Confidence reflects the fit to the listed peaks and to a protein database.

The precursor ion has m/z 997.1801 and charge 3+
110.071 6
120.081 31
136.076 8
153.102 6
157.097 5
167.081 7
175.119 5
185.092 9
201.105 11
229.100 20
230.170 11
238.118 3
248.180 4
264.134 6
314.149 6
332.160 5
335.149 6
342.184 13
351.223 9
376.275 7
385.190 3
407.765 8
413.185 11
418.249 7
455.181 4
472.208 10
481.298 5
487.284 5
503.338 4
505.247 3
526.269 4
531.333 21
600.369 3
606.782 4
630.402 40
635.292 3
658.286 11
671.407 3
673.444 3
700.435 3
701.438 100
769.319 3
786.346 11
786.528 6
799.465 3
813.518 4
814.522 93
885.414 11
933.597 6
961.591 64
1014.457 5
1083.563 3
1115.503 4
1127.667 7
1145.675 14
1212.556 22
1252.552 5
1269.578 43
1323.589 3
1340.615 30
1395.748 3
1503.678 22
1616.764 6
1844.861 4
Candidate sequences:
- [TMT6plex]-STIVAIFPSPMLYAGPTEVQWHC[Carbamidomethyl]R (confident)
PTMs: a TMT 6/10/11-plex tag on the N-terminus and carbamidomethylation on C23; Formula: C134[13C]4H210N33[15N]O36S2; Mass error: -0.3 ppm; Bond coverage: 20 of 23; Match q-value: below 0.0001; Measured neutral mass: 2988.518 Da
Fragment annotation: 175.119 is y1, 335.149 is y2, 472.208 is y3, 658.286 is y4, 786.346 is y5, 885.414 is y6, 1014.457 is y7, 1115.503 is y8, 1212.556 is y9, 606.782 is y9^2, 1269.578 is y10, 635.292 is y10^2, 1340.615 is y11, 1503.678 is y12, 1616.764 is y13, 1844.861 is y15, 418.249 is b2, 531.333 is b3, 630.402 is b4, 701.438 is b5, 814.522 is b6, 961.591 is b7, 1145.675 is b9, 455.181 is y3-NH3, 769.319 is y5-NH3, 1252.552 is y10-NH3, 1323.589 is y11-NH3, 1127.667 is b9-H2O, 503.338 is a3, 673.444 is a5, 786.528 is a6, 933.597 is a7, 157.097 is internal-PS-CO, 167.081 is internal-PS-H2O, 185.092 is internal-PS, 201.105 is internal-PM-CO, 229.100 is internal-PM, 314.149 is internal-FPS-H2O, 332.160 is internal-FPS, 342.184 is internal-PML, 413.185 is internal-PSPM, 505.247 is internal-PMLY, 526.269 is internal-PSPML, 110.071 is immonium H, 120.081 is immonium F, 136.076 is immonium Y, 230.170 is whole tag

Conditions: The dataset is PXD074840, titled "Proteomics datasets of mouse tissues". Sample origin: Mus musculus. Recorded for this sample: strain: C57BL/6N; sex: male and female mixed in TMT set. Protease for the digest: trypsin. MS/MS on Orbitrap Exploris 240, fragmentation by HCD.